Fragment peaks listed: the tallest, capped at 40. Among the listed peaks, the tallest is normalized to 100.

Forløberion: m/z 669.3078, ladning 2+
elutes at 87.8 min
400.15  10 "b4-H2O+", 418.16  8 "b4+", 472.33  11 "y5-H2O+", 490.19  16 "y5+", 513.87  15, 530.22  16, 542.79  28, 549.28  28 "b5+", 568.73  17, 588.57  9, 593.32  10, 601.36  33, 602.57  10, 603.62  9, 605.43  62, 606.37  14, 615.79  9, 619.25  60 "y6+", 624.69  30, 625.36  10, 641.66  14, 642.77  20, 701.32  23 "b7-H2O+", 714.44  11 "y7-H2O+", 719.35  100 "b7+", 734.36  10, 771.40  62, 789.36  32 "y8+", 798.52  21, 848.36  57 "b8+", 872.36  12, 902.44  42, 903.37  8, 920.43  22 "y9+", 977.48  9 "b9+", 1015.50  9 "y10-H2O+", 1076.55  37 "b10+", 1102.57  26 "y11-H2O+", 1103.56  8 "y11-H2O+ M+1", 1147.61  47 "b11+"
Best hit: GC[Carbamidomethyl]SLMGLEEVATA
Match probability: 0.99
Modifications: carbamidomethylation on C2 | Elemental formula: C54H92N14O21S2 | Theoretical neutral mass: 1336.6003 Da | Precursor mass error: +0.6 ppm | Intensity explained: 53% | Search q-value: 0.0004 | Protein match: NADH oxidase (NOxase) (nox, Q601A3) | Location: 349-361 | Organism: Mesomycoplasma hyopneumoniae | Measured neutral mass: 1336.601 Da | Peptide ends: one end was not made by the enzyme | Residues whose order the peaks leave open: G1-L4, G6-L7, T12-A13

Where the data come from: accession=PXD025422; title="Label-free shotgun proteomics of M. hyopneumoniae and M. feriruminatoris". Species in the dataset: Mesomycoplasma hyopneumoniae 232 and Mycoplasma feriruminatoris. Sample conditions: strain: 232; material: cells; medium: Hayflick medium without glucose with 0.5% sodium pyruvate; time: 48 h growth. The proteins underwent trypsin digestion. Data were collected with CID fragmentation on LTQ Orbitrap Velos. The fragment scans are low resolution (about ±0.5 m/z).